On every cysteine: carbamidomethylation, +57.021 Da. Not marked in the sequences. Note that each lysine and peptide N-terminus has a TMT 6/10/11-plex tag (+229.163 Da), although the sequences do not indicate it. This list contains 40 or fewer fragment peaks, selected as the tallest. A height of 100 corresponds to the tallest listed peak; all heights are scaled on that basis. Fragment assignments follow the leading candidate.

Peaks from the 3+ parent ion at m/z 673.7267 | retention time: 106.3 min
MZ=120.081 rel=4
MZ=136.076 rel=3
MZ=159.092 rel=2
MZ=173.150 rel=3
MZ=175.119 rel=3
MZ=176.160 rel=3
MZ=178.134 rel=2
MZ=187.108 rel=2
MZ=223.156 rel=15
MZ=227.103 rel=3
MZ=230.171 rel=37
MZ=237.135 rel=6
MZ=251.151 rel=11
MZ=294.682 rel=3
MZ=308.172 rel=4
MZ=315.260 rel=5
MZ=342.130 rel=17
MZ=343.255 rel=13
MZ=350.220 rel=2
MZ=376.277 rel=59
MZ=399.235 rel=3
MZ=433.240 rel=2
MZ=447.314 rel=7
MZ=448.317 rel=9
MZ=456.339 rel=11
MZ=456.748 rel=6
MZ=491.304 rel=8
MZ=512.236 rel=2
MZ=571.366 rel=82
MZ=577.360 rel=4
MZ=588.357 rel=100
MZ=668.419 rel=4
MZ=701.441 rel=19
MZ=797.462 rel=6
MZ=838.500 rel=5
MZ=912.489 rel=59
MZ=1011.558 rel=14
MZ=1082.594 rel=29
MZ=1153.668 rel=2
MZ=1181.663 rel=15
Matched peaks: 376.277 [y1]; 491.304 [y2]; 588.357 [y3]; 294.682 [y3²⁺]; 701.441 [y4]; 838.500 [y5]; 343.255 [b1]; 456.339 [b2]; 571.366 [b3]; 668.419 [b4]; 797.462 [b5]; 912.489 [b6]; 1011.558 [b7]; 1082.594 [b8]; 1181.663 [b9]; 315.260 [a1]; 1153.668 [a9]; 223.156 [internal HL-CO]; 227.103 [internal PE]; 237.135 [internal VH]; 251.151 [internal HL]; 308.172 [internal AVH]; 342.130 [internal DPE]; 350.220 [internal VHL]; 512.236 [internal PEDVA]; 230.171 [tag ion]
Sequences that fit:
  LLDPEDVAVHLPDK: 0.99
Mods: only the fixed ones; Precursor error: +6.4 ppm; Matched intensity: 91%; Bonds covered: 13 of 13; Stretches of unproven order: none

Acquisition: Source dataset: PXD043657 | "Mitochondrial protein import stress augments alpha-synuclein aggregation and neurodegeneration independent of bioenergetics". Species: Mus musculus. Sample details: material: spinal cord, Triton X-100 insoluble fraction; extract: 0.5% Triton X-100 insoluble fraction. Proteins were cut into peptides with trypsin. Measurements were performed with Orbitrap Fusion Lumos as the instrument.